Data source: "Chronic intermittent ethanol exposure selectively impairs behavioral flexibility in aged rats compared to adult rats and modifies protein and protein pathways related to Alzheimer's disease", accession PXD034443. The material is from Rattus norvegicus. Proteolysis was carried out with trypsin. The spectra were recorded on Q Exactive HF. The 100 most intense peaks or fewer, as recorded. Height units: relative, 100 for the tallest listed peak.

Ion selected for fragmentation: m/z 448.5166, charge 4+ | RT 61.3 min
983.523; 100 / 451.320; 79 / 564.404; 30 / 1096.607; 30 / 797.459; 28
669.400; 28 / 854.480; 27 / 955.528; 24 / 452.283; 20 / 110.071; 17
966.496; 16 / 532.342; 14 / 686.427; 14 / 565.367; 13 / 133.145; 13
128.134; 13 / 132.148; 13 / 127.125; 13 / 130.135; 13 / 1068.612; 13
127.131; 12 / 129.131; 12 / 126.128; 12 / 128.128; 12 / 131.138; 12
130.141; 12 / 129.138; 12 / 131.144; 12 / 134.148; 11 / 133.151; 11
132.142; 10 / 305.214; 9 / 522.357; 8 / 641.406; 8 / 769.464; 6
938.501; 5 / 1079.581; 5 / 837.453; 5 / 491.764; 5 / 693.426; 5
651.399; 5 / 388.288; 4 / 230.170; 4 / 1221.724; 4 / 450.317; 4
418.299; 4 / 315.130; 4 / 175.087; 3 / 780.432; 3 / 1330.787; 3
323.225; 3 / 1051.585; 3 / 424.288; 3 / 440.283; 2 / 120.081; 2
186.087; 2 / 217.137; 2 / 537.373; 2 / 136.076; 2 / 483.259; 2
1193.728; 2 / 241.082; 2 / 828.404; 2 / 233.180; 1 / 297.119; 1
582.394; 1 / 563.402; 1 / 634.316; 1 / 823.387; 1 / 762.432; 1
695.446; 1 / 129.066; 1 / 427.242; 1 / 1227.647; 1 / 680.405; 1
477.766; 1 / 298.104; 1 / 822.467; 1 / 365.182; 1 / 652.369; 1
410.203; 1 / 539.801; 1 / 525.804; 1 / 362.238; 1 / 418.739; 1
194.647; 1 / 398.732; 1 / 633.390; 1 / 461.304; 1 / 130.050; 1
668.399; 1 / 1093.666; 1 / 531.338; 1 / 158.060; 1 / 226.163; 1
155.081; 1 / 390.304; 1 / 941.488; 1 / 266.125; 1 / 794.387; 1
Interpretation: [TMTpro]-LNHQGELMLK[TMTpro]
How sure: 99%
Runners-up: none
Mods: a TMTpro tag on the N-terminus and a TMTpro tag on K10 | Molecular formula: C67[13C]14H137N17[15N]4O21S | Share of listed intensity explained: 81% | From protein: Microtubule-actin cross-linking factor 1 (Macf1, D3ZHV2) | Residues: 4215-4224 | Protein's organism: Rattus norvegicus | Order not fixed by the main ion series: none
Identified fragments: 983.52 = b6, 451.32 = y1, 564.40 = y2, 1096.61 = b7, 797.46 = b4, 669.40 = b3, 854.48 = b5, 955.53 = a6, 110.07 = Imm-H, 966.50 = b6-NH3, 532.34 = b2, 133.15 = tag reporter, 128.13 = tag reporter, 132.15 = tag reporter, 127.13 = tag reporter, 130.14 = tag reporter, 1068.61 = a7, 127.13 = tag reporter, 129.13 = tag reporter, 126.13 = tag reporter, 128.13 = tag reporter, 131.14 = tag reporter, 130.14 = tag reporter, 129.14 = tag reporter, 131.14 = tag reporter, 134.15 = tag reporter, 133.15 = tag reporter, 132.14 = tag reporter, 305.21 = cleaved tag, 641.41 = a3, 769.46 = a4, 1079.58 = b7-NH3, 837.45 = b5-NH3, 418.30 = b1, 315.13 = internal QGE, 780.43 = b4-NH3, 186.09 = internal QG, 483.26 = b6-H2O(2+), 297.12 = internal QGE-H2O, 695.45 = y3, 1227.65 = b8, 652.37 = b3-NH3, 539.80 = b7-H2O(2+), 418.74 = b5-H2O(2+), 226.16 = y1(2+), 390.30 = a1, 266.13 = internal HQ